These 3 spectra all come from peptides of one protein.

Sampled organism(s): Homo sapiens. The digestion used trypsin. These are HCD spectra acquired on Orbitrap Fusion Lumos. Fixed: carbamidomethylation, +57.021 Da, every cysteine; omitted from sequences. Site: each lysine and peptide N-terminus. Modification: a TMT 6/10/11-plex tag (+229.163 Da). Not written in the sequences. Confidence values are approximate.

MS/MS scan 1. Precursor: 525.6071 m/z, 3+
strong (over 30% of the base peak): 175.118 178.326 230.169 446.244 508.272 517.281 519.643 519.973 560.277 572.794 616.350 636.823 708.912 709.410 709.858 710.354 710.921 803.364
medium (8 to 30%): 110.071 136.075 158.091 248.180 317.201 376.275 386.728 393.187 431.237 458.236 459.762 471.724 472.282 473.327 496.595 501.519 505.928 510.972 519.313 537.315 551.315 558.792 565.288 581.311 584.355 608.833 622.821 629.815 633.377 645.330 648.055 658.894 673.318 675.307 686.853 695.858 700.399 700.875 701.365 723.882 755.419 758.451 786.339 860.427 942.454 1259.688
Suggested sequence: SEAVRQDEQQR (very strong)
Ion assignments: b7^2 508.272; b3 517.281; whole tag 230.169; y4 560.277; y1 175.118; b8^2 572.794; b9^2 636.823; b4 616.350; b2 446.244; y6 803.364; y5 675.307; y9^2 565.288; b5^2 386.728; y3 431.237; y6-NH3 786.339; b5-NH3 755.419; y10^2 629.815; y1-NH3 158.091; y7-NH3^2 471.724; b1 317.201

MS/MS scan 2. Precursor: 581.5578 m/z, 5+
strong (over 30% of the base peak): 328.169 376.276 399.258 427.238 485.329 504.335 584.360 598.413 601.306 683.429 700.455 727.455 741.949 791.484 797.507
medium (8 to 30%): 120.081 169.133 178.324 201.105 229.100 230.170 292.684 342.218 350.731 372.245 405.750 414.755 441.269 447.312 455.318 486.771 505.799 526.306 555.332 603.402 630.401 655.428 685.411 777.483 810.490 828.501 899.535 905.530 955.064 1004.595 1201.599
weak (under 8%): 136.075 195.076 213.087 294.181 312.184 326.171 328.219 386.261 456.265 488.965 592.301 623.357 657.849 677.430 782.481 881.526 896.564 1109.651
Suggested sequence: AAILETAPKEVPMVVVPPVGAK (very strong)
Ion assignments: y6^2 399.258; y6 797.507; y3 504.335; b3 485.329; b4 598.413; b11^2 791.484; b10^2 741.949; VPM internal 328.169; y5 700.455; y5-NH3 683.429; b5 727.455; y1 376.276; PKE internal 584.360; VPMV internal 427.238; b6-H2O 810.490; PMVVV internal 526.306; y4 603.402; PM internal 229.100; b13^2 905.530; whole tag 230.170; b14^2 955.064; y5^2 350.731; b7 899.535; b6 828.501; b2 372.245; y2 447.312; PM-CO internal 201.105; y5-NH3^2 342.218; PK internal 455.318; b15^2 1004.595; EVP internal 326.171; b11-H2O^2 782.481; b7-H2O 881.526; VPP internal 294.181; b9^2 677.430; PMVVVP internal 623.357

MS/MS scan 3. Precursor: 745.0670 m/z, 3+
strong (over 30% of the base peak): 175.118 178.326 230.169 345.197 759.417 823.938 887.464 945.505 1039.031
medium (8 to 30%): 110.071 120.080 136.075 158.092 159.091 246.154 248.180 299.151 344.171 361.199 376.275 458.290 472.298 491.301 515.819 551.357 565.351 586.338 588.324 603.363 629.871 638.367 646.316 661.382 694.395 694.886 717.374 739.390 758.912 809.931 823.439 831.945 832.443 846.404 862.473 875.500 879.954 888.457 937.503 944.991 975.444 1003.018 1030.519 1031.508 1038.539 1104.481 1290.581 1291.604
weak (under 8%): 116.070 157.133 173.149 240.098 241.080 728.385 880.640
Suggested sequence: DLQKSVEEEEQVWR (very strong)
Ion assignments: whole tag 230.169; b1 345.197; b11^2 887.464; y1 175.118; b10^2+i 823.938; b9^2+i 759.417; b7^2 629.871; b10^2 823.439; W immonium 159.091; b9^2 758.912; b3 586.338; y7 975.444; b8^2 694.395; y8 1104.481; y10 1290.581; y4 588.324; p-NH3^3 739.390; y1-NH3 158.092; b5^2 515.819; y5 717.374; b4^2 472.298; y2-NH3 344.171; b6^2 565.351; y2 361.199; y13^2 944.991; y12^2 888.457; b2 458.290; y12-NH3^2 879.954; y6 846.404

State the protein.
Ribosome-binding protein 1 (RRBP1, Q9P2E9).

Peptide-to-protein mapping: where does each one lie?
AAILETAPKEVPMVVVPPVGAK (167-188), SEAVRQDEQQR (842-852), DLQKSVEEEEQVWR (1144-1157).

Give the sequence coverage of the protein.
The covered part amounts to 47 of 1410 residues (3%).